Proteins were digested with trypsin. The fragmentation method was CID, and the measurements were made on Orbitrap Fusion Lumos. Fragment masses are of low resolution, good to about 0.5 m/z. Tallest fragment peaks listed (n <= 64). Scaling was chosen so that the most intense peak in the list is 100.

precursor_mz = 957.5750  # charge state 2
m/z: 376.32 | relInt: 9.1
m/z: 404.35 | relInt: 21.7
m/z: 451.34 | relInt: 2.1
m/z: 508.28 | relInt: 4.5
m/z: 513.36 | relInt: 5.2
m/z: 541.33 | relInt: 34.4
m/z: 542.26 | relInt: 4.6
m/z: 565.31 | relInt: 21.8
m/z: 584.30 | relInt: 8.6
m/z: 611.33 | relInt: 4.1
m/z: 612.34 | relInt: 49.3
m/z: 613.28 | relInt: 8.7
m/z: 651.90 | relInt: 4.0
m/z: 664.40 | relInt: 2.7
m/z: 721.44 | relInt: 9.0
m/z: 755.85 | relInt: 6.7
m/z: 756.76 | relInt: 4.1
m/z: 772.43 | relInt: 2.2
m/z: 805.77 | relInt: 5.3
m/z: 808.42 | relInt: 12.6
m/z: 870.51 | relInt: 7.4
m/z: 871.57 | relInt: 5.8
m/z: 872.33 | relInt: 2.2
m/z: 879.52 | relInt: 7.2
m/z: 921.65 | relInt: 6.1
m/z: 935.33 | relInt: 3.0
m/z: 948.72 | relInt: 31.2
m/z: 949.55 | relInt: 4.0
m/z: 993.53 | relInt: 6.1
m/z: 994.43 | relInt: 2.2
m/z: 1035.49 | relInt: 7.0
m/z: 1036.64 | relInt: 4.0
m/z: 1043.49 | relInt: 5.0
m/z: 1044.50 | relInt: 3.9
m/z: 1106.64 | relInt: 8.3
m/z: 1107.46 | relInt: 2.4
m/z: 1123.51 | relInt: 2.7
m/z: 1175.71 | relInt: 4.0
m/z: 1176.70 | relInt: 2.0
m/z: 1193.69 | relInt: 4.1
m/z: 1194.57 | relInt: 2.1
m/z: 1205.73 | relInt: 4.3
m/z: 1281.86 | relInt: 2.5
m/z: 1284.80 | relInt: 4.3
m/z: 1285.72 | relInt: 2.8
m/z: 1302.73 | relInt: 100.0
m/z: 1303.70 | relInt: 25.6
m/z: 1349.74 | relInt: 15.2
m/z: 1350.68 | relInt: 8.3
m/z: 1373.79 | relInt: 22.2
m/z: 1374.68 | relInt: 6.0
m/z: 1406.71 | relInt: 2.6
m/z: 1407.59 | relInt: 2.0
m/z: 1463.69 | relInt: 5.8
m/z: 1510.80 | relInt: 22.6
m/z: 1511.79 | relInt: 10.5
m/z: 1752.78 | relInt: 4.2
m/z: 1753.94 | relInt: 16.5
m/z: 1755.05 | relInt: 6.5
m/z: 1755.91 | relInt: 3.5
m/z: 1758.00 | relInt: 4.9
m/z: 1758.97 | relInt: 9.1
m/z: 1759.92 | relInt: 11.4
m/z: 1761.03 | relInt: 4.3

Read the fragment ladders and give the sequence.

Converting the precursor at m/z 957.5750 (2+) to neutral mass gives 1913.135 Da.

Series: y; read from: C-terminus; start: water plus a proton (19.018):
y1 451.34: +432.32 = K(+304.21)
y2 508.28: +56.94 = G
y3 565.31: +57.03 = G
y4 664.40: +99.09 = V
y5 721.44: +57.04 = G
y6 808.42: +86.98 = S
y7 921.65: +113.23 = L/I
y8 1035.49: +113.84 = N
y10 1205.73: +170.24 = a gap, perhaps A + V, or G + L/I
y11 1302.73: +97.00 = P
y12 1373.79: +71.06 = A
y13 1510.80: +137.01 = H
Last y ion to whole peptide (MH+): 403.34 = V with the terminal +304.21

b ladder (N-terminus first), start = proton (1.007):
b1 404.35: +403.34 = V with the terminal +304.21
b2 541.33: +136.98 = H
b3 612.34: +71.01 = A
b? 879.52: +267.18 = an unread stretch
b? 993.53: +114.01 = N
b? 1106.64: +113.11 = L/I
b? 1193.69: +87.05 = S
b? 1349.74: +156.05 = a gap, perhaps R, or G + V
b? 1406.71: +56.97 = G
b? 1463.69: +56.98 = G
Between the last b ion and the whole peptide (MH+ - H2O): 432.44 = K(+304.21)

Result: (tmtpro)-VHAP(170.24 Da)NLSGVGGK(tmtpro), incomplete where a mass is shown. L is written for L/I.

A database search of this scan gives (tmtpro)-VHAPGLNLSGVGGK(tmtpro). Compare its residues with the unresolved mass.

The gap of 170.24 is GL, calculated 170.106.
Whole peptide: calculated 1913.134 Da, measured 1913.135.

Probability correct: 99%
Explained peaks:
| m/z | ion |
|---|---|
| 451.34 | y1 |
| 508.28 | y2 |
| 565.31 | y3 |
| 664.40 | y4 |
| 721.44 | y5 |
| 808.42 | y6 |
| 921.65 | y7 |
| 1035.49 | y8 |
| 1205.73 | y10 |
| 1302.73 | y11 |
| 651.90 | y11++ |
| 1373.79 | y12 |
| 1510.80 | y13 |
| 755.85 | y13++ |
| 404.35 | b1 |
| 541.33 | b2 |
| 612.34 | b3 |
| 879.52 | b6 |
| 993.53 | b7 |
| 1106.64 | b8 |
| 1193.69 | b9 |
| 1349.74 | b11 |
| 1406.71 | b12 |
| 1463.69 | b13 |
| 1284.80 | y11-H2O |
| 1175.71 | b9-H2O |
| 376.32 | a1 |
| 513.36 | a2 |
| 584.30 | a3 |
| 948.72 | parent-H2O++ |
| 542.26 | b2 M+1 |
| 613.28 | b3 M+1 |
| 994.43 | b7 M+1 |
| 1036.64 | y8 M+1 |
| 1107.46 | b8 M+1 |
| 1194.57 | b9 M+1 |
| 1303.70 | y11 M+1 |
| 1350.68 | b11 M+1 |
| 1374.68 | y12 M+1 |
| 1407.59 | b12 M+1 |
| 1511.79 | y13 M+1 |